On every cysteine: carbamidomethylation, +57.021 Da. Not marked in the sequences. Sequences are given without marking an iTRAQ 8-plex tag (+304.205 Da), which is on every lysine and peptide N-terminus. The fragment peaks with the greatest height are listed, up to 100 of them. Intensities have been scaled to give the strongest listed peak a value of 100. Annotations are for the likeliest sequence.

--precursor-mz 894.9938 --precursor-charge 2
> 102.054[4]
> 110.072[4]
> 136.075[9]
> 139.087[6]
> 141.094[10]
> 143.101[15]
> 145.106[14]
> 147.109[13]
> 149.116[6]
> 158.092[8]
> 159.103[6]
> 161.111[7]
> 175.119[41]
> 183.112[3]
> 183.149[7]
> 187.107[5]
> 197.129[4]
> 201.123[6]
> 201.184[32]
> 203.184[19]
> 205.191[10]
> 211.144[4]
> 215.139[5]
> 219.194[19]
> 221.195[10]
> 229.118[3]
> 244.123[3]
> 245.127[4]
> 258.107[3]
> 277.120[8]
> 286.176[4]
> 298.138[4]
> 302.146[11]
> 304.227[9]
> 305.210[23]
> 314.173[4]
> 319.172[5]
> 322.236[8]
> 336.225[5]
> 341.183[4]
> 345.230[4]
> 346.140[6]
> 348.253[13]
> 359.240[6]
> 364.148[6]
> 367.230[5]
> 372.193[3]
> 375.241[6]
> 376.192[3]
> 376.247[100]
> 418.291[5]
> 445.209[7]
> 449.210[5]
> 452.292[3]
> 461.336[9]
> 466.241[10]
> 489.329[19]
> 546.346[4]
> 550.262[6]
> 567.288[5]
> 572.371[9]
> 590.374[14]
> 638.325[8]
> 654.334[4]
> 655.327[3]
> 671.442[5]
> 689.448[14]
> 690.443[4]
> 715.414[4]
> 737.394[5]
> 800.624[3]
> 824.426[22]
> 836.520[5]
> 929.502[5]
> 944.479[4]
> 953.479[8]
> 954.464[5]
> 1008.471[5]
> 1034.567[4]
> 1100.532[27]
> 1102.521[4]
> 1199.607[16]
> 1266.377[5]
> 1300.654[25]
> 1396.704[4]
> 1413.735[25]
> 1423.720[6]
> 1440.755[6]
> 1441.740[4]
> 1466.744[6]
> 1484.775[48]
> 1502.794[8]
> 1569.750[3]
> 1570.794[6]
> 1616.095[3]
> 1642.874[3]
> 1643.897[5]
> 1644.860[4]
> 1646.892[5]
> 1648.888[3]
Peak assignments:
| m/z | ion |
|---|---|
| 376.25 | b1 |
| 175.12 | y1 |
| 1100.53 | y10 |
| 1300.65 | y12 |
| 1413.74 | y13 |
| 305.21 | cleaved tag |
| 824.43 | y8 |
| 489.33 | b2 |
| 1199.61 | y11 |
| 590.37 | b3 |
| 689.45 | b4 |
| 348.25 | a1 |
| 302.15 | y3-NH3 |
| 466.24 | y4 |
| 461.34 | a2 |
| 572.37 | b3-H2O |
| 638.33 | y6 |
| 277.12 | int. FE |
| 158.09 | y1-NH3 |
| 346.14 | int. FES-H2O |
| 201.12 | int. TV |
| 364.15 | int. FES |
| 550.26 | y5-NH3 |
| 187.11 | int. SV |
| 449.21 | y4-NH3 |
| 737.39 | y7 |
| 215.14 | int. LT |
| 671.44 | b4-H2O |
| 836.52 | b5 |
| 567.29 | y5 |
| 319.17 | y3 |
| 102.05 | immonium E |
| 245.13 | y2-NH3 |
| 197.13 | int. LT-H2O |
| 1396.70 | y13-NH3 |
| 183.11 | int. TV-H2O |
Rank 1: ALTVFESVATFGSR - confident
PTMs: only the fixed ones
Molecular formula: C74[13C]7H129N20[15N]O24
Intensity explained: 52%
Backbone bonds with an ion: 12 of 13

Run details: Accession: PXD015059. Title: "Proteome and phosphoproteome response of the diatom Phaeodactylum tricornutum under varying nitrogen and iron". The origin of the sample is Phaeodactylum tricornutum. For digestion, trypsin was used. Recorded on LTQ Orbitrap Velos.